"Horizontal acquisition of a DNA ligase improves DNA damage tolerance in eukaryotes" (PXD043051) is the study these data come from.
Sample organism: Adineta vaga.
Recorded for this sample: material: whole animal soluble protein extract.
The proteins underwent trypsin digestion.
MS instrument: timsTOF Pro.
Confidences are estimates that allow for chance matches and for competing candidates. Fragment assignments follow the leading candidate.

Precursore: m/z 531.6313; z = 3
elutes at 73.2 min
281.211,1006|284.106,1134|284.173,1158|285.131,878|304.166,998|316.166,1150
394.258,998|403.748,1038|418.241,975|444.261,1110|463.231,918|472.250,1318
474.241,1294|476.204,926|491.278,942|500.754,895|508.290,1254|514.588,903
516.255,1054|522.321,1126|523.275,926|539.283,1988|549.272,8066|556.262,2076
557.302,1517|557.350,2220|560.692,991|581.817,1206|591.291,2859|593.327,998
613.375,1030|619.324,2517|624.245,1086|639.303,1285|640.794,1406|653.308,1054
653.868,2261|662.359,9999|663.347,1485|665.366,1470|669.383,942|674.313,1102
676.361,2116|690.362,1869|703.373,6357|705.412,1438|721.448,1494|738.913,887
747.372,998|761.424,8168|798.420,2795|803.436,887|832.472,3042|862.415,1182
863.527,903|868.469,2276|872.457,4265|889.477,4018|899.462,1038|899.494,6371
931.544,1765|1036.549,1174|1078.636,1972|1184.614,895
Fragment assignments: y4 at 549.272, y5 at 662.359, y6 at 761.424, y7 at 889.477, y8 at 1036.549, y11 2+ at 676.361, b5 at 557.350, b7 at 832.472, b8 at 931.544, y7-NH3 at 872.457, y10-NH3 2+ at 619.324, int PAF at 316.166, int KPAF at 444.261, int PAFFQ at 591.291, int PAFFQV at 690.362
Assignment: LKPAFFQVLC[Carbamidomethyl]EIK [0.99]
Formula: C76H121N17O18S
Precursor mass error: -4.7 ppm
Matched intensity: 43%
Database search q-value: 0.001
Neutral mass: 1591.872 Da
Residues whose order the peaks leave open: L1-K2, P3-F5, C10-K13